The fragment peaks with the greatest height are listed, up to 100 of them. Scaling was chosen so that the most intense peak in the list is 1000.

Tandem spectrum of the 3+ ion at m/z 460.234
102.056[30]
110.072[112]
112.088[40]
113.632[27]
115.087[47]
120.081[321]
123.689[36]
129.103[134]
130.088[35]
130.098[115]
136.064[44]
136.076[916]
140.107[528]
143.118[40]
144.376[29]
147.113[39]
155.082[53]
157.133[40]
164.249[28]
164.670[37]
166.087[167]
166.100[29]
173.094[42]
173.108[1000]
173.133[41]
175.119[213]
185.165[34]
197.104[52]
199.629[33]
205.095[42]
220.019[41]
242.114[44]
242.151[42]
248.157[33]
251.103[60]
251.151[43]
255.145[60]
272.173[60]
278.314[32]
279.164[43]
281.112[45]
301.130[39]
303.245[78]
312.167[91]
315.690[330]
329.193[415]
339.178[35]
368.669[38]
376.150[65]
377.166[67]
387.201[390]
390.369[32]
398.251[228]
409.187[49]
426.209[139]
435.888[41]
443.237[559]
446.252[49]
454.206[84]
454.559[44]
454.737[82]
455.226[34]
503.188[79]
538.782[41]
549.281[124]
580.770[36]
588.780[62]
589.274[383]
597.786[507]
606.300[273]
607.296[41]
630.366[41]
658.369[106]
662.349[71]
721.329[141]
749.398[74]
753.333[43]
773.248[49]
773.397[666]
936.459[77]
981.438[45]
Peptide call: K(+56.03)GRPYDYNGPR (moderate); (+56.03)-KGRPYDYNGPR (very low)
The site of the modification is ambiguous.
Neutral mass: 1377.680 Da
Labelled peaks (top candidate): 112.09 [R-17 immonium]; 136.08 [Y immonium]; 155.08 [int(GP)]; 157.13 [a1]; 175.12 [y1]; 199.63 [b3^2]; 242.15 [b2]; 248.16 [b4^2]; 255.15 [y2-17]; 272.17 [y2]; 312.17 [y3-17]; 329.19 [y3]; 376.15 [int(PYD)]; 387.20 [b6^2]; 398.25 [b3]; 426.21 [y4-17]; 443.24 [y4]; 454.56 [precursor-17^3]; 588.78 [y10-18^2]; 589.27 [y5-17]; 597.79 [y10^2]; 606.30 [y5]; 658.37 [b5]; 721.33 [y6]; 773.40 [b6]; 936.46 [b7]; 981.44 [y8]

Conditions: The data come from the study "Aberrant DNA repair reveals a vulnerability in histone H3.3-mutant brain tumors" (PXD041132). The sample analysed here came from Homo sapiens. Experimental condition: strain: U2OS; material: cells (histone gel bands from total extract). Protease for the digest: trypsin. Instrument = Q Exactive HF; fragmentation = HCD.